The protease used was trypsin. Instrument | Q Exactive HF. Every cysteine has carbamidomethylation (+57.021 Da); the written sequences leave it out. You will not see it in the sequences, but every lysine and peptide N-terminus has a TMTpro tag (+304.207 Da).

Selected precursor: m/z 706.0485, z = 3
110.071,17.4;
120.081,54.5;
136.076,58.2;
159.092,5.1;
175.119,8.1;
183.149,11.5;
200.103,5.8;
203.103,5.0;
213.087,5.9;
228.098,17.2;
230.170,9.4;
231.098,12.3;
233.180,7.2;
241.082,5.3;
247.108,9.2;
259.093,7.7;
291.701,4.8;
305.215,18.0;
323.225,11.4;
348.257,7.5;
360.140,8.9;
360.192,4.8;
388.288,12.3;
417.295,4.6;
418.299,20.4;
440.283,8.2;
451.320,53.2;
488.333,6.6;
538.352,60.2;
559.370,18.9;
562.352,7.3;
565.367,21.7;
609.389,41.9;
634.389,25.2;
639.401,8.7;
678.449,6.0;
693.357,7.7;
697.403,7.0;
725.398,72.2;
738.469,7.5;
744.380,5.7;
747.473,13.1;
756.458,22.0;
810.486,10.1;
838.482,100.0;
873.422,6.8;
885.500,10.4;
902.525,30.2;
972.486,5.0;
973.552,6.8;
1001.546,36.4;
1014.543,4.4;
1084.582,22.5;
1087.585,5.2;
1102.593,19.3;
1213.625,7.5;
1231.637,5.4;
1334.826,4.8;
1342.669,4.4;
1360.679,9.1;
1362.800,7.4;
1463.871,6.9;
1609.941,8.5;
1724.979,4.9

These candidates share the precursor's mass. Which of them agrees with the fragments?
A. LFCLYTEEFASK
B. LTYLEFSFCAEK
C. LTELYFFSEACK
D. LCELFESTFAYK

LFCLYTEEFASK, choice A. Matching the b and y ions to the spectrum gives 14 for A, 2 for B, 2 for C and 2 for D.

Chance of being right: 0.99
Annotation: 120.081 -> imm F, 136.076 -> imm Y, 203.103 -> int. TE-CO, 213.087 -> int. TE-H2O, 231.098 -> int. TE, 241.082 -> int. EE-H2O, 259.093 -> int. EE, 305.215 -> tag ion, 360.140 -> int. TEE, 418.299 -> b1, 451.320 -> y1, 538.352 -> y2, 565.367 -> b2, 609.389 -> y3, 697.403 -> a3, 725.398 -> b3, 756.458 -> y4, 810.486 -> a4, 838.482 -> b4, 885.500 -> y5, 973.552 -> a5, 1001.546 -> b5, 1014.543 -> y6, 1084.582 -> b6-H2O, 1102.593 -> b6, 1213.625 -> b7-H2O, 1231.637 -> b7, 1342.669 -> b8-H2O, 1360.679 -> b8